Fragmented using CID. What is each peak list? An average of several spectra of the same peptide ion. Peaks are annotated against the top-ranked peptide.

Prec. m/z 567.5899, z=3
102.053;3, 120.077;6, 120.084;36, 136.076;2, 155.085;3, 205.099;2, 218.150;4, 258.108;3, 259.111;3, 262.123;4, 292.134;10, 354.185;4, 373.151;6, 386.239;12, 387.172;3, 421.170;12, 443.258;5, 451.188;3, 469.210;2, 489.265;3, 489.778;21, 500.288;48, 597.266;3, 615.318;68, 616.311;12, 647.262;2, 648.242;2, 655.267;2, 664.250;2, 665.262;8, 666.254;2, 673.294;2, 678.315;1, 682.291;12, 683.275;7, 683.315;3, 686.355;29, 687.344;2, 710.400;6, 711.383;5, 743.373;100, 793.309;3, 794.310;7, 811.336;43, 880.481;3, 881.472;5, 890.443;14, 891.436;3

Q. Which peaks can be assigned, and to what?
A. 743.37 = y9; 615.32 = y7; 500.29 = y6; 811.34 = b6; 120.08 = Imm-F; 686.36 = y8; 890.44 = y10; 616.31 = y7 iso1; 682.29 = b5; 386.24 = y4; 421.17 = b3; 292.13 = b2; 665.26 = b5-NH3; 794.31 = b6-NH3; 443.26 = y5; 218.15 = y2; 262.12 = int. FN; 102.05 = Imm-E; 155.09 = int. GP; 891.44 = y10 iso1; 793.31 = b6-H2O; 258.11 = int. QE; 136.08 = Imm-Y; 205.10 = int. FG; 666.25 = b5-NH3 iso1

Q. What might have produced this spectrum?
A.
  YQEFNEFGADGGPAAK: high, 99%